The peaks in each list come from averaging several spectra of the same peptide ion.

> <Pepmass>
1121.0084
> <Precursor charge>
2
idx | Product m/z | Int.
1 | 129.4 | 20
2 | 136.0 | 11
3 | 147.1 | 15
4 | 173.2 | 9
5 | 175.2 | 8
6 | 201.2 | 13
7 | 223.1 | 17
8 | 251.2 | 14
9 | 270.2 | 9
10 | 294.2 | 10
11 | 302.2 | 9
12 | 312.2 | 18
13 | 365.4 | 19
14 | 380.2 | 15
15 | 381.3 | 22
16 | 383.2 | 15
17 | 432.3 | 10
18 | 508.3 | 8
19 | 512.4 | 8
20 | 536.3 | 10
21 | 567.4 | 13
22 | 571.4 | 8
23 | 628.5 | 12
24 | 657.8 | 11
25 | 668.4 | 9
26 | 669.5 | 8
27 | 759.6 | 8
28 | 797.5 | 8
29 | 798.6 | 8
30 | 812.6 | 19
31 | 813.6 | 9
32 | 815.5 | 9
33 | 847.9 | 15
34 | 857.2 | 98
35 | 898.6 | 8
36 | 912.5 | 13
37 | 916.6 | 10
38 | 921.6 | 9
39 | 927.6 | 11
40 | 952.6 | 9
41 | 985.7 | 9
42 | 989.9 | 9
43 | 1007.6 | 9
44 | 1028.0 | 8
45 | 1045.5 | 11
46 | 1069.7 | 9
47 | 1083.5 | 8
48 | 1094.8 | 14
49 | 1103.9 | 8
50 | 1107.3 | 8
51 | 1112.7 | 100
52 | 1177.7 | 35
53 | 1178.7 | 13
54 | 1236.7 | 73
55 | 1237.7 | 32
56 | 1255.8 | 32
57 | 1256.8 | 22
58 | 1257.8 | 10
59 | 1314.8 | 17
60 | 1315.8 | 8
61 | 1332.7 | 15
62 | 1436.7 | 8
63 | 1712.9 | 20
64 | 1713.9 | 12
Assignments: [(147.1, "y1"), (294.2, "y2"), (312.2, "b3-NH3"), (381.3, "y3"), (383.2, "b4-NH3"), (512.4, "b5-NH3"), (567.4, "y5"), (668.4, "y6"), (797.5, "y7-H2O"), (815.5, "y7"), (857.2, "y16²⁺"), (898.6, "y8-H2O"), (912.5, "y17-H2O²⁺"), (916.6, "y8"), (921.6, "y17²⁺"), (927.6, "b9"), (1007.6, "y19²⁺"), (1045.5, "y9-H2O"), (1177.7, "y11"), (1178.7, "y11 13C"), (1314.8, "y12"), (1315.8, "y12 13C"), (1712.9, "y16"), (1713.9, "y16 13C")]
Leading candidate: QVTAEPGDEHGGFTFTADSFK, 0.99
Modifications: none | Elemental formula: C99H141N25O35 | Monoisotopic mass: 2240.0022 Da | Bonds covered: 12 of 20

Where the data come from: Organism: Zea mays. Method used for fragmentation: HCD. Fragment tolerance: 0.5 m/z.